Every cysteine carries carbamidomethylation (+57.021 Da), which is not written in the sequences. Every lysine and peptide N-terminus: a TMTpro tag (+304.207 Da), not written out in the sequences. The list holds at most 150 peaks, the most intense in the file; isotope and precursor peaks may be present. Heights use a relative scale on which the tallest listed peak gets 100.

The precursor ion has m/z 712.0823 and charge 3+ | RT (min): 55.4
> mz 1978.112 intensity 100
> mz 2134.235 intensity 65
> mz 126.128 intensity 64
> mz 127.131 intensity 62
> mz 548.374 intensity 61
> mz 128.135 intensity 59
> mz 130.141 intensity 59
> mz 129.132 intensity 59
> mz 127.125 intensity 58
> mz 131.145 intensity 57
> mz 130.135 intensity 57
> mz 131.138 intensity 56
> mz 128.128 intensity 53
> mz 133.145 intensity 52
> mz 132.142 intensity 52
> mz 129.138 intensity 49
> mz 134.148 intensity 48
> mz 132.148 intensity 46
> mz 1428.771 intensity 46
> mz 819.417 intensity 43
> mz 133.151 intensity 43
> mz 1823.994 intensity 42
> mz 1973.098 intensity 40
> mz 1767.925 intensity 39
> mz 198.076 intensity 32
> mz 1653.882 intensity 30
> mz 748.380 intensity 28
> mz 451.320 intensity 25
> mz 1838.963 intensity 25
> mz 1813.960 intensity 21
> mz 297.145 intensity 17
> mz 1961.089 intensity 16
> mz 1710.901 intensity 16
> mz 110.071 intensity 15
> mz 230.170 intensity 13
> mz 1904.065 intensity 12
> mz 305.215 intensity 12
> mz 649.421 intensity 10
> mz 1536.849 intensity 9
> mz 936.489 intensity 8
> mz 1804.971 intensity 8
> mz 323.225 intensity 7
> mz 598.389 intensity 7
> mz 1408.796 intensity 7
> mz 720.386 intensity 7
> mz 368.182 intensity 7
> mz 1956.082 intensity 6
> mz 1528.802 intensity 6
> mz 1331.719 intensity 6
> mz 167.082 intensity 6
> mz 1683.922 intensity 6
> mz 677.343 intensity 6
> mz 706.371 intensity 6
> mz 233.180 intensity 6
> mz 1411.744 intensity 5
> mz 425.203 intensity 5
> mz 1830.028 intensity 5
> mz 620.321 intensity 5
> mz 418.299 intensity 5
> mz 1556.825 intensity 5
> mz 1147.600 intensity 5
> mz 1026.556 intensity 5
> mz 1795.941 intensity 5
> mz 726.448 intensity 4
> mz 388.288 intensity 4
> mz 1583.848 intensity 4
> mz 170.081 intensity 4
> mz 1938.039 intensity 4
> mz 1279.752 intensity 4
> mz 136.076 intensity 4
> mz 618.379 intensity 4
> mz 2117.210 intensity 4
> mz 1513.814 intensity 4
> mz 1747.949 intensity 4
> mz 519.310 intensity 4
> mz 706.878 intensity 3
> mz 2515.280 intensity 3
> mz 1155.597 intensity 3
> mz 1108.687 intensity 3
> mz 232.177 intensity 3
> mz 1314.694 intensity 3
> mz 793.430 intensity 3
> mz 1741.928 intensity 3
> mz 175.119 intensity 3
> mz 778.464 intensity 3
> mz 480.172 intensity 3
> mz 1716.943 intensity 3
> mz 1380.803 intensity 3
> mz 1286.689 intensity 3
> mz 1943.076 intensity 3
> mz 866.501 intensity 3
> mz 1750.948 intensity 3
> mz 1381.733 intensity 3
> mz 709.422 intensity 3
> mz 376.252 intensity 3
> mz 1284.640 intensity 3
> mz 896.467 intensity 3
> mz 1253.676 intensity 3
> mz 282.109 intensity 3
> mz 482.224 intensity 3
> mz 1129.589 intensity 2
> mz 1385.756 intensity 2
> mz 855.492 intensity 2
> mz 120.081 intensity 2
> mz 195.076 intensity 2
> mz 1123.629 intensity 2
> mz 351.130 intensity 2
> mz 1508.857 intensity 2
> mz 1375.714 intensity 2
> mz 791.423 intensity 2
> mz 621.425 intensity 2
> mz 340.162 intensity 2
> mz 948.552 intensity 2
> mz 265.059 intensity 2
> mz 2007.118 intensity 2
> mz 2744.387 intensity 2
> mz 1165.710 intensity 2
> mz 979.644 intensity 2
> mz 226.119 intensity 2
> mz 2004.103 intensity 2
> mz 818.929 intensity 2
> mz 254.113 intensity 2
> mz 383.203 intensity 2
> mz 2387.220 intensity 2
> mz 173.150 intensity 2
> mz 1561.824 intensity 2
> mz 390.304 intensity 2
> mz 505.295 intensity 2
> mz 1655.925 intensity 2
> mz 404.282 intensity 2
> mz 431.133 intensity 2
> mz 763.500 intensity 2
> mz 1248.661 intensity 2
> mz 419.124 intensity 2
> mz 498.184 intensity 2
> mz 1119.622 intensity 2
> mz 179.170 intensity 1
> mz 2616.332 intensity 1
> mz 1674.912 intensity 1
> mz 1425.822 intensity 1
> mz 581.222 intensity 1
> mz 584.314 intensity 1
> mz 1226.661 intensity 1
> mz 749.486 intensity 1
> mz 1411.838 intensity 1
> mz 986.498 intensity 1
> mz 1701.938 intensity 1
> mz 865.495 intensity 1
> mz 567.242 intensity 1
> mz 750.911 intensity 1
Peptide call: LKEEGNEQFK
Confidence: 0.90
Next best: none found
Elemental formula: C77[13C]21H159N17[15N]6O28 | Intensity explained: 54% | Protein match: Tetratricopeptide repeat domain 1 (Ttc1, A0ABK0LFF9) | Observed mass: 2133.225 Da | Order not shown by the fragments: none
Peak annotations: 120.081 is F immonium, 126.128 is reporter ion, 127.125 is reporter ion, 127.131 is reporter ion, 128.128 is reporter ion, 128.135 is reporter ion, 129.132 is reporter ion, 129.138 is reporter ion, 130.135 is reporter ion, 130.141 is reporter ion, 131.138 is reporter ion, 131.145 is reporter ion, 132.142 is reporter ion, 132.148 is reporter ion, 133.145 is reporter ion, 133.151 is reporter ion, 134.148 is reporter ion, 305.215 is intact tag, 390.304 is a1, 418.299 is b1, 451.320 is y1, 598.389 is y2, 709.422 is y3-NH3, 726.448 is y3, 855.492 is y4, 979.644 is b3, 1026.556 is y6, 1108.687 is b4, 1155.597 is y7, 1165.710 is b5, 1279.752 is b6, 1284.640 is y8, 1380.803 is a7, 1408.796 is b7, 1508.857 is a8, 1536.849 is b8, 1655.925 is a9, 1683.922 is b9, 1716.943 is y9, 2134.235 is parent

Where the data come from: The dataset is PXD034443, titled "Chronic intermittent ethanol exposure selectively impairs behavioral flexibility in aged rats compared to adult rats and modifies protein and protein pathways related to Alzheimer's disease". organism=Rattus norvegicus. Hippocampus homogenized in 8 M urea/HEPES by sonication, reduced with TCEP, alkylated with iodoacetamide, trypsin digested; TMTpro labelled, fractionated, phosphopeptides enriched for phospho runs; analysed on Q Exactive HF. Experimental condition: material: hippocampus; time: young adult (8 weeks old at start); tmt mix: ethanol gavage and water gavage rats; fraction: 5. Protease used: trypsin. The instrument used was Q Exactive HF.